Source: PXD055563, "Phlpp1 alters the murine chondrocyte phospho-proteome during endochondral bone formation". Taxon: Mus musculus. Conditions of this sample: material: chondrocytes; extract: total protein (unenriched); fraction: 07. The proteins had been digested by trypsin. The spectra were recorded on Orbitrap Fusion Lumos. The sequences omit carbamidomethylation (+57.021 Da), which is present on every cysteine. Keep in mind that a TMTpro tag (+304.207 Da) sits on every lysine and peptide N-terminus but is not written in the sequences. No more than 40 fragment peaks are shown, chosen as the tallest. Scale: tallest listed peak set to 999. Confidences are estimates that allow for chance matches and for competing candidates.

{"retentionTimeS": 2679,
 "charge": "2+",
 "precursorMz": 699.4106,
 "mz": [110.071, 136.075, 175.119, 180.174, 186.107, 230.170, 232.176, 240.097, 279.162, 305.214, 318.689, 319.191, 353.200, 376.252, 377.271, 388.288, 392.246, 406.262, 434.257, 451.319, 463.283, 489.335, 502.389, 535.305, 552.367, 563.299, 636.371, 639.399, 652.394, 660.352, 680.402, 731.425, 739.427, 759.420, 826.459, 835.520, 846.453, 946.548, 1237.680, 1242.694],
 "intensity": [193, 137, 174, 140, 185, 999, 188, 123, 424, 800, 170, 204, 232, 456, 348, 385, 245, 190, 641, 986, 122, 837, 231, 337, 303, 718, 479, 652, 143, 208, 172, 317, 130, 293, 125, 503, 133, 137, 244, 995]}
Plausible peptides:
1. EEPVSTK	secure
Chemical formula: C49[13C]14H106N10[15N]4O20; Mass error: +0.5 ppm; Observed mass: 1396.807 Da; Order not fixed by the main ion series: none
Peak annotations: 305.214 is whole tag, 406.262 is a1, 434.257 is b1, 451.319 is y1, 535.305 is a2, 552.367 is y2, 563.299 is b2, 639.399 is y3, 660.352 is b3, 731.425 is a4, 759.420 is b4, 835.520 is y5, 846.453 is b5, 946.548 is y6-H2O